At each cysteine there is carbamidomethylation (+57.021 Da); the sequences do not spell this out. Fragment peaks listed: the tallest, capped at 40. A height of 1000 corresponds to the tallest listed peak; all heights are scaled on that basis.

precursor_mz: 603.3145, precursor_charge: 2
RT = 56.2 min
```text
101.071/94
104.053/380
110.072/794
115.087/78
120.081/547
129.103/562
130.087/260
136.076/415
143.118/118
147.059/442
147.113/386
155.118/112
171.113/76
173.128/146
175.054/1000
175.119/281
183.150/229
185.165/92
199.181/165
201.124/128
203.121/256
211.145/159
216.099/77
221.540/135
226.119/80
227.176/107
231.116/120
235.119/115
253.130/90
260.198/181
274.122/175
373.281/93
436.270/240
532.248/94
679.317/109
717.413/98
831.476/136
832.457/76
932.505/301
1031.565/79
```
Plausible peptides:
#1 [Carbamyl]-MVTNDGATILK, very strong, 99%
PTMs: carbamylation on the N-terminus; Chemical formula: C50H88N14O18S; Theoretical neutral mass: 1204.6122 Da; Protein: T-complex protein 1 subunit beta (CCT2, P78371); Location: 62-72; Order taken from the database: T3-N4, D5-T8
Interpreted peaks:
- immonium M, 104.053
- y1-H2O, 129.103
- y1-NH3, 130.087
- a1, 147.059
- y1, 147.113
- b1, 175.054
- y2, 260.198
- b2, 274.122
- y3, 373.281
- y7, 717.413
- y9, 932.505
- y10, 1031.565

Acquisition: Taxonomy: Homo sapiens. Experimental condition: material: liver tissue; method: LC-MS/MS, Q Exactive HF. Fragmentation | HCD.